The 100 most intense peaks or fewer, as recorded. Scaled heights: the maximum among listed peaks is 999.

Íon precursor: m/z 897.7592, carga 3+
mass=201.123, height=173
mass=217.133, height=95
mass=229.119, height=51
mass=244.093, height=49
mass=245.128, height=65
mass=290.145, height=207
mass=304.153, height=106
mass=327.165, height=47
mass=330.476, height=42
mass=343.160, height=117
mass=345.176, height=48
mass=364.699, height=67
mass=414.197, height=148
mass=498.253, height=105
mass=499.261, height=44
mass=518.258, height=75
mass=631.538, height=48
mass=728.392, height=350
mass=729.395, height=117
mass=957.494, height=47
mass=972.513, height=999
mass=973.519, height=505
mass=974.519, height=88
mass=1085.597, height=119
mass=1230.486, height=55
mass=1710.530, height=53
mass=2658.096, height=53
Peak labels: 201.123 (a2), 217.133 (int. PF-CO), 229.119 (b2), 245.128 (int. PF), 290.145 (y2), 343.160 (b3), 364.699 (y6++), 414.197 (b4), 498.253 (int. PTEK[Acetyl]), 499.261 (int. PTEK[Acetyl] M+1), 518.258 (y4), 728.392 (y6), 729.395 (y6 M+1), 972.513 (y8), 973.519 (y8 M+1), 974.519 (y8 M+2), 1085.597 (y9)
Proposed peptide: DINAYNC[Carbamidomethyl]EEPTEK[Acetyl]LPFPIIDDR (high, 90%)
Mods: carbamidomethylation on C7 and acetylation on K13; Theoretical neutral mass: 2690.2534 Da; Mass error: +0.9 ppm; Explained intensity: 86%; Cleavages seen: 8 of 21; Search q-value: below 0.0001; Protein match: Peroxiredoxin-6 (PRDX6, P30041); Location: 85-106; Measured neutral mass: 2690.256 Da

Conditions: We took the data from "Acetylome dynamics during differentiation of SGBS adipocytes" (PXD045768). The sample comes from Homo sapiens. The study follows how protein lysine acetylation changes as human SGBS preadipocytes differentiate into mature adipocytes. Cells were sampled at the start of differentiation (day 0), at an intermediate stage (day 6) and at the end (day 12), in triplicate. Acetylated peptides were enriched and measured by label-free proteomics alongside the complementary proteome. Sample details: strain: SGBS; material: differentiating adipocytes (cells); treatment: adipogenic differentiation; extract: acetyl-lysine immunoaffinity enriched peptides. Proteins were cut into peptides with trypsin. The data come from Q Exactive HF.